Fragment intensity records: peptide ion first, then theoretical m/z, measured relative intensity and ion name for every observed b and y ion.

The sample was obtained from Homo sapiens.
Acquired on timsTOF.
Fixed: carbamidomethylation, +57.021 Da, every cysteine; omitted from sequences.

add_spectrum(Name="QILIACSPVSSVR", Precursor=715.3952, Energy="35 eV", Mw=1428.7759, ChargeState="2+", mass_to_charge=[242.150, 355.234, 361.219, 448.251, 468.318, 644.373, 699.386, 731.405, 786.418, 891.435, 962.472, 1075.556, 1188.641, 1301.725], i=[593, 716, 702, 612, 580, 580, 226, 470, 387, 870, 999, 902, 361, 445], assignment=["b(2)", "b(3)", "y(3)", "y(4)", "b(4)", "y(6)", "b(6)", "y(7)", "b(7)", "y(8)", "y(9)", "y(10)", "y(11)", "y(12)"])

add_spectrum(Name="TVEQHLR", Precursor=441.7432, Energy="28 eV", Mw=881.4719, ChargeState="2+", mass_to_charge=[288.203, 330.166, 425.262, 553.320, 595.283, 682.363, 708.367, 781.432], i=[166, 366, 150, 190, 93, 999, 179, 200], assignment=["y(2)", "b(3)", "y(3)", "y(4)", "b(5)", "y(5)", "b(6)", "y(6)"])

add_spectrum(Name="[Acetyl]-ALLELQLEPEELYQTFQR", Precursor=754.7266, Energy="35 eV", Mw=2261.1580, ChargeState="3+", mass_to_charge=[227.139, 303.178, 340.180, 340.223, 450.246, 469.266, 551.294, 582.350, 655.822, 679.352, 710.408, 720.344, 823.492, 842.416, 952.535, 955.500, 1084.542, 1213.585, 1307.673, 1310.638, 1439.680, 1552.764], i=[570, 420, 488, 274, 839, 493, 502, 465, 297, 999, 771, 210, 474, 529, 342, 137, 370, 315, 146, 401, 433, 297], assignment=["b(2)", "y(2)", "y(5)(2+)", "b(3)", "y(3)", "b(4)", "y(4)", "b(5)", "y(10)(2+)", "y(5)", "b(6)", "y(11)(2+)", "b(7)", "y(6)", "b(8)", "y(7)", "y(8)", "y(9)", "b(11)", "y(10)", "y(11)", "y(12)"])

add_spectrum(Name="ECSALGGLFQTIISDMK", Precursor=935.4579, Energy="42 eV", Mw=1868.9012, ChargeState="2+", mass_to_charge=[278.153, 393.180, 448.150, 480.212, 561.234, 593.296, 675.277, 788.361, 807.428, 935.487, 1082.555, 1195.639, 1252.661], i=[515, 999, 607, 446, 699, 469, 446, 200, 369, 776, 230, 392, 369], assignment=["y(2)", "y(3)", "b(4)", "y(4)", "b(5)", "y(5)", "b(7)", "b(8)", "y(7)", "y(8)", "y(9)", "y(10)", "y(11)"])